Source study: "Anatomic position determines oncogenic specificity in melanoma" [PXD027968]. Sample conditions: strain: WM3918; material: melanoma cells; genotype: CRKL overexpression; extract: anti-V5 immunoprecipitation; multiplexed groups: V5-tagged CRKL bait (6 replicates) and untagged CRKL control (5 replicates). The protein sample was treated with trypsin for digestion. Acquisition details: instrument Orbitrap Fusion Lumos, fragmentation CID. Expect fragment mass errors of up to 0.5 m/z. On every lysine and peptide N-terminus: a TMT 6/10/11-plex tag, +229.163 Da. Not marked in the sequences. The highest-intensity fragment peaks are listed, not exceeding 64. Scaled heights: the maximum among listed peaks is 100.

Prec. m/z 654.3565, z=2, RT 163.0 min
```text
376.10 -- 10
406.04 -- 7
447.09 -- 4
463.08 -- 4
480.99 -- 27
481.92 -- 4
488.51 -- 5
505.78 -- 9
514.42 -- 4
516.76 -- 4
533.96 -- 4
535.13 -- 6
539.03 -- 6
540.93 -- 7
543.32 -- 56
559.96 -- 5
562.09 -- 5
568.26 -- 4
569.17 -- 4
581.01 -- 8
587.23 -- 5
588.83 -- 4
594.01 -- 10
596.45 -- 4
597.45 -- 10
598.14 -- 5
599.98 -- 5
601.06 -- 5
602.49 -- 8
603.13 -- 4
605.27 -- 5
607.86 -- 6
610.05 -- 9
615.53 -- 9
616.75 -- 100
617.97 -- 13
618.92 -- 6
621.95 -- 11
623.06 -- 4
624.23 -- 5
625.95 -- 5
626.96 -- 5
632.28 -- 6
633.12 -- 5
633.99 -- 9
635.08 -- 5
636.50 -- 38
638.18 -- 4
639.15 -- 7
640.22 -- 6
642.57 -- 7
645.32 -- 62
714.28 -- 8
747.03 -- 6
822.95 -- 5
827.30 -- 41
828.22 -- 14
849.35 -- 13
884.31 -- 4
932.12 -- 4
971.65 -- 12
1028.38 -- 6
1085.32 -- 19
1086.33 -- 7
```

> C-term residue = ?
Glycine, i.e. G.

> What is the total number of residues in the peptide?
11 amino acid residues.

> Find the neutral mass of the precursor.
1306.698 Da, from (m/z − 1.00728) × 2.

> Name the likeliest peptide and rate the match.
{"EIELIGSGGFG": "99%"}

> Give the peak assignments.
m/z 406.04: y(5)-H2O
m/z 463.08: y(6)-H2O
m/z 480.99: y(6)
m/z 481.92: y(6)+i
m/z 594.01: y(7)
m/z 645.32: precursor-H2O²⁺
m/z 714.28: b(4)
m/z 827.30: b(5)
m/z 828.22: b(5)+i
m/z 884.31: b(6)
m/z 1028.38: b(8)
m/z 1085.32: b(9)
m/z 1086.33: b(9)+i

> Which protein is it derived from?
Interferon-induced, double-stranded RNA-activated protein kinase (EIF2AK2, P19525), residues 269 to 279.

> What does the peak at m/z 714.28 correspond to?
m/z 714.28 is assigned as b(4), that is, the first 4 residues (EIEL), charge 1+.

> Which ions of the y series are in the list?
y6 and y7.